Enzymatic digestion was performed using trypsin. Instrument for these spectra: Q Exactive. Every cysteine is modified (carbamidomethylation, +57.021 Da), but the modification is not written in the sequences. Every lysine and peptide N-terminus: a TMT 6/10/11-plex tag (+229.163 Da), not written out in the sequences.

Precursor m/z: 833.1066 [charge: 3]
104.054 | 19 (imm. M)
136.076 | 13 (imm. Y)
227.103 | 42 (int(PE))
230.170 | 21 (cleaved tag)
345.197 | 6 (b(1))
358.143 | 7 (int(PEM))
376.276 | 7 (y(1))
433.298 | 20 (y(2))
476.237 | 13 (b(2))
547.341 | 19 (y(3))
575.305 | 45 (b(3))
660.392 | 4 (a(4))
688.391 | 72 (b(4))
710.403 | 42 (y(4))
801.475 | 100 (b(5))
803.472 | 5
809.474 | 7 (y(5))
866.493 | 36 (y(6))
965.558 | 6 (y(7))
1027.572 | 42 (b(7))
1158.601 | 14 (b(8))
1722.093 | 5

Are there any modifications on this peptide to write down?
No, there is none to report.

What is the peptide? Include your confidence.
DMVILPEMVGSMVGVYNGK
ID confidence: confident
Other candidates: none

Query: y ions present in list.
y1, y2, y3, y4, y5, y6 and y7.

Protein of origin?
40S ribosomal protein S15 (rps15, Q6Q421), residues 82 to 100.

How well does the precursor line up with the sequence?
m/z calculated: 833.1138. Resulting error: -8.7 ppm.